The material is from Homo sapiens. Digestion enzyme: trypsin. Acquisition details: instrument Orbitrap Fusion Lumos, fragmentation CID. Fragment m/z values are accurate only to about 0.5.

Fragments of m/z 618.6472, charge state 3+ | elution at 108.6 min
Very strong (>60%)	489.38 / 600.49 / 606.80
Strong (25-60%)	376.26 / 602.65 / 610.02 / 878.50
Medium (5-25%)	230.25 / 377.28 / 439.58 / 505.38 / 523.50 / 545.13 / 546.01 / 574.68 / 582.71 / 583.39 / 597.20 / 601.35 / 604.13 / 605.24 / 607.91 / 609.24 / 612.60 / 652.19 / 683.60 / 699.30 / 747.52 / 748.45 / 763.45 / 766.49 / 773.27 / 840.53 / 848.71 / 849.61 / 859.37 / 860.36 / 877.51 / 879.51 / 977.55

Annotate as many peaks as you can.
{"y(7)": 763.45, "y(8) +N": 877.51, "y(8) 2+": 439.58, "b(2) +(tmt)-QF": 505.38, "b(4) +IE": 747.52, "b(5) +M": 878.50, "b(6) +V": 977.55, "b(13) 2+": 840.53, "y(11)-H2O 2+": 610.02, "b(3)-H2O": 600.49, "b(4) isotope": 748.45, "b(5) isotope": 879.51}

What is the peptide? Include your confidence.
(tmt)-QFIEMVNGTDSEVR - 0.99

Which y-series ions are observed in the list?
y7 and y8.